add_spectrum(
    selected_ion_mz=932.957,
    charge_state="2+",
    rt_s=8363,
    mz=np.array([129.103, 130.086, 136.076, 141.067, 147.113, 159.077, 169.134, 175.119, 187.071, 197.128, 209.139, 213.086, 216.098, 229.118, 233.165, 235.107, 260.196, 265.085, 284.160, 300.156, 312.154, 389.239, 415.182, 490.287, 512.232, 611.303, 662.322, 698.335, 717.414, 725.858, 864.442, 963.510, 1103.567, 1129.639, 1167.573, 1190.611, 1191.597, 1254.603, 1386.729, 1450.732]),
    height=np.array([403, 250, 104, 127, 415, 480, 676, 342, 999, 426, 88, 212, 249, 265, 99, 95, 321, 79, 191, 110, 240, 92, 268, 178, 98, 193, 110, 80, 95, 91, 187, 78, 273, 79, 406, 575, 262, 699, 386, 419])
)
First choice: GEIDPVSGM(ox)VM(ox)NLTELK [confident, 99%]
Modifications: oxidation on M9 and oxidation on M11; Molecular formula: C78H133N19O29S2; Calculated mass: 1863.8958 Da; Share of listed intensity explained: 81%; Cleavages seen: 13 of 16; Order taken from the database: G1-E2, G8-M9, N12-L13
Peaks accounted for:
147.113: y1
260.196: y2
389.239: y3
490.287: y4
717.414: y6
864.442: y7
963.510: y8
1167.573: y10
1254.603: y11
1450.732: y13
187.071: b2
300.156: b3
415.182: b4
512.232: b5
611.303: b6
698.335: b7
129.103: y1-H2O
130.086: y1-NH3
1190.611: y11-CH4SO
1386.729: y13-CH4SO
159.077: a2
169.134: internal PV-CO
197.128: internal PV
213.086: internal DP
229.118: internal ID
284.160: internal PVS
312.154: internal DPV

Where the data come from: The sample analysed here came from Taeniopygia guttata. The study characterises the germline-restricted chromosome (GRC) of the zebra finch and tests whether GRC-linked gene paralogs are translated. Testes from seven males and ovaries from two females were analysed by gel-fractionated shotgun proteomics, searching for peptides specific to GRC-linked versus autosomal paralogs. Sample conditions: run type: fraction series; extract: RIPA buffer protein extract, SDS-PAGE in-gel tryptic digest. Digestion enzyme: trypsin. Recorded with HCD fragmentation (instrument: Q Exactive).